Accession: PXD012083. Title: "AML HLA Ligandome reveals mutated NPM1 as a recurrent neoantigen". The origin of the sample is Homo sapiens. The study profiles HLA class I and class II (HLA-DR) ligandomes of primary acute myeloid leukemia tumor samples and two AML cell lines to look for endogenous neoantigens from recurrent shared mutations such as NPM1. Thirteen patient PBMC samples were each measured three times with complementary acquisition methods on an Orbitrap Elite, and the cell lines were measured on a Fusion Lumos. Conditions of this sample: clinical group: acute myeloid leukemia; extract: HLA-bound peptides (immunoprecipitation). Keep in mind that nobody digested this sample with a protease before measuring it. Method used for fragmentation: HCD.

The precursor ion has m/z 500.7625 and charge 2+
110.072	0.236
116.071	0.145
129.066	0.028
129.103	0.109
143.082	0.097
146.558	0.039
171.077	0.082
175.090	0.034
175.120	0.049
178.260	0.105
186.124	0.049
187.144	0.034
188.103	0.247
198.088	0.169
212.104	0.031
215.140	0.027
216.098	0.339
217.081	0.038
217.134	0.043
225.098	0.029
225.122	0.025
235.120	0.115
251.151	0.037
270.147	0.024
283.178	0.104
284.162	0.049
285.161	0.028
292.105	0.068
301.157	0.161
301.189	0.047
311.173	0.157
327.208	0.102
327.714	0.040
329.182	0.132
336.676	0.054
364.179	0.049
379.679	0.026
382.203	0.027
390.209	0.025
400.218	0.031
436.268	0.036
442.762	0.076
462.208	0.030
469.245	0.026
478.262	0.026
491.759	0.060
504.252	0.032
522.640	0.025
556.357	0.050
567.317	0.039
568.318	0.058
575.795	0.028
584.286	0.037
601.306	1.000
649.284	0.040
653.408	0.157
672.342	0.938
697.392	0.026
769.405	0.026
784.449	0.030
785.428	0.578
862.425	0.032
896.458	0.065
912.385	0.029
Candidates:
1. NTIAPNAGSR: 99%
Mods: none; Calculated mass: 999.5098 Da; Intensity explained: 62%; Bond coverage: 6 of 9; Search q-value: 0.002
Fragment assignments:
110.072	0.236 (?)
116.071	0.145 (?)
129.066	0.028 (internal AG)
129.103	0.109 (?)
143.082	0.097 (?)
146.558	0.039 (?)
171.077	0.082 (?)
175.090	0.034 (?)
175.120	0.049 (y1)
178.260	0.105 (?)
186.124	0.049 (?)
187.144	0.034 (internal TI-CO)
188.103	0.247 (a2)
198.088	0.169 (b2-H2O)
212.104	0.031 (internal PN)
215.140	0.027 (internal TI)
216.098	0.339 (b2)
217.081	0.038 (?)
217.134	0.043 (?)
225.098	0.029 (?)
225.122	0.025 (?)
235.120	0.115 (?)
251.151	0.037 (?)
270.147	0.024 (?)
283.178	0.104 (?)
284.162	0.049 (?)
285.161	0.028 (?)
292.105	0.068 (?)
301.157	0.161 (y6++)
301.189	0.047 (a3)
311.173	0.157 (b3-H2O)
327.208	0.102 (?)
327.714	0.040 (?)
329.182	0.132 (b3)
336.676	0.054 (y7++)
364.179	0.049 (?)
379.679	0.026 (?)
382.203	0.027 (?)
390.209	0.025 (y4)
400.218	0.031 (b4)
436.268	0.036 (?)
442.762	0.076 (?)
462.208	0.030 (?)
469.245	0.026 (?)
478.262	0.026 (?)
491.759	0.060 (p-H2O++)
504.252	0.032 (y5)
522.640	0.025 (?)
556.357	0.050 (?)
567.317	0.039 (?)
568.318	0.058 (?)
575.795	0.028 (?)
584.286	0.037 (?)
601.306	1.000 (y6)
649.284	0.040 (?)
653.408	0.157 (?)
672.342	0.938 (y7)
697.392	0.026 (?)
769.405	0.026 (?)
784.449	0.030 (?)
785.428	0.578 (y8)
862.425	0.032 (?)
896.458	0.065 (?)
912.385	0.029 (?)